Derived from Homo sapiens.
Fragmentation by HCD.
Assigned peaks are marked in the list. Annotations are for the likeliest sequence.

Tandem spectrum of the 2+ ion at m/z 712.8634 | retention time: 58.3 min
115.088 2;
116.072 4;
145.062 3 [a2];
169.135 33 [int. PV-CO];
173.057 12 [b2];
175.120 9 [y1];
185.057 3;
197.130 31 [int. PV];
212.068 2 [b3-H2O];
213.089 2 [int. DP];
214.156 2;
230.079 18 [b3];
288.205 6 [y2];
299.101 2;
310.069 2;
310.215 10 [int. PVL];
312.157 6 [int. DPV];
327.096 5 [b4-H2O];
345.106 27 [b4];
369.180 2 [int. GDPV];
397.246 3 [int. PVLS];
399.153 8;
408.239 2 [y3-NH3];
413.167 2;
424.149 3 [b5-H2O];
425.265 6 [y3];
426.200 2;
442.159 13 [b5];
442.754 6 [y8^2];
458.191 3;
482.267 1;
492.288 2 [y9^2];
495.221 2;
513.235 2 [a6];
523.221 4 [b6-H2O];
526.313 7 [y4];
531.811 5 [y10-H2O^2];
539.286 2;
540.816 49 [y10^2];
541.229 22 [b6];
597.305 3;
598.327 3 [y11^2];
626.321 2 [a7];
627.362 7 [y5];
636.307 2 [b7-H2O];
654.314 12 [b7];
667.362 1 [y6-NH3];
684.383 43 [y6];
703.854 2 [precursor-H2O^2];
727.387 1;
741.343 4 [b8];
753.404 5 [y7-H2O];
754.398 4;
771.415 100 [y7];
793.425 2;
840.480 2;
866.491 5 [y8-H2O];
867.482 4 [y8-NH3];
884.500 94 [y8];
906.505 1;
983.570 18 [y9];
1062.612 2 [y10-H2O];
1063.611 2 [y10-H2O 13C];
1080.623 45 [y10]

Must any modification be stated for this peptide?
The answer is no.

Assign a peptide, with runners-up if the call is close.
DGGDPVLSGTTHIR
Confidence in the match: very strong
Alternatives: nothing close

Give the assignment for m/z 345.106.
The signal at m/z 345.106 corresponds to b4, namely the first 4 residues (DGGD), charge 1+.

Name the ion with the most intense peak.
The ion y7 accounts for m/z 771.415: the last 7 residues (SGTTHIR), charge 1+.

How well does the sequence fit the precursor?
Calculated m/z: 712.8601; error: +4.7 ppm.

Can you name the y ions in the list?
y1, y2, y3, y4, y5, y6, y7, y8, y9, y10 and y11.